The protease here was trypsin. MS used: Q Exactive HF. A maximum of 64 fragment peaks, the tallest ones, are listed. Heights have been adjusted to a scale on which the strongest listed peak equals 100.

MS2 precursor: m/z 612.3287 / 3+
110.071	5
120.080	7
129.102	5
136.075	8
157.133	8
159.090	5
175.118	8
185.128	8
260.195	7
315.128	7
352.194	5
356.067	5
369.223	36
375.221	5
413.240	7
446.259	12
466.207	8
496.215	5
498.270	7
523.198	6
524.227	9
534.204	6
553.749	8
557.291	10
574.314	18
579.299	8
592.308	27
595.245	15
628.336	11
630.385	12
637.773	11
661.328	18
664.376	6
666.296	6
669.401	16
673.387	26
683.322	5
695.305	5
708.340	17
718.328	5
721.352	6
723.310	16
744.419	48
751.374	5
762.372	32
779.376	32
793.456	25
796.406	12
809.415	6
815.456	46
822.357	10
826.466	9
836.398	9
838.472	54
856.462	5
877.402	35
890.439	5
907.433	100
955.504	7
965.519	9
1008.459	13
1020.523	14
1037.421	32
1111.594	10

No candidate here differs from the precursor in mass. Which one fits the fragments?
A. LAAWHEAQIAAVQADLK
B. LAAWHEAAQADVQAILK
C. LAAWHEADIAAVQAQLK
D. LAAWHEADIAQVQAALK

A. Matched b and y ions stand at 13 for A, 5 for B, 5 for C and 5 for D.

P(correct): 0.99
Peak assignments: [(110.071, "immonium H"), (129.102, "y1-18"), (157.133, "a2"), (159.090, "immonium W"), (185.128, "b2"), (260.195, "y2"), (315.128, "internal QAD"), (375.221, "y3"), (446.259, "y4"), (557.291, "y5-17"), (574.314, "y5"), (579.299, "b5"), (673.387, "y6"), (708.340, "b6"), (744.419, "y7"), (779.376, "b7"), (815.456, "y8"), (907.433, "b8"), (1020.523, "b9")]